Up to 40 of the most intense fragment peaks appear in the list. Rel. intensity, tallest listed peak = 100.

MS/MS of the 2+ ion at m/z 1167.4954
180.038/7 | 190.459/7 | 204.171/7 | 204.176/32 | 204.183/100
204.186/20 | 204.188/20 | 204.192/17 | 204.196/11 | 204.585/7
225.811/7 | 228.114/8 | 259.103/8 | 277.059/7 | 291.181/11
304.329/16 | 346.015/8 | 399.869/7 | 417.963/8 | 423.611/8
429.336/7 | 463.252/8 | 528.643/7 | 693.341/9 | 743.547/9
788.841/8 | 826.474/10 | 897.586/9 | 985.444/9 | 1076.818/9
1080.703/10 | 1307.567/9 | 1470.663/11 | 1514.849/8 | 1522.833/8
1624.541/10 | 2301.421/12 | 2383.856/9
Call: SGNC(+57.02)WC(+57.02)VSNNGLEYTETQSK
Assignment confidence: 90%
Formula: C95H144N28O37S2 | Theoretical neutral mass: 2332.9689 Da | Error: +3.2 ppm | Measured neutral mass: 2332.976 Da | Residues whose order the peaks leave open: S1-N3, C4-V7, S8-L12, E13-Y14, T15-E16, T17-K20
Matched peaks:
259.103: b3
463.252: y4
693.341: y6
985.444: y8
1470.663: y13

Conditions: enzyme=trypsin. Instrument used: Q Exactive.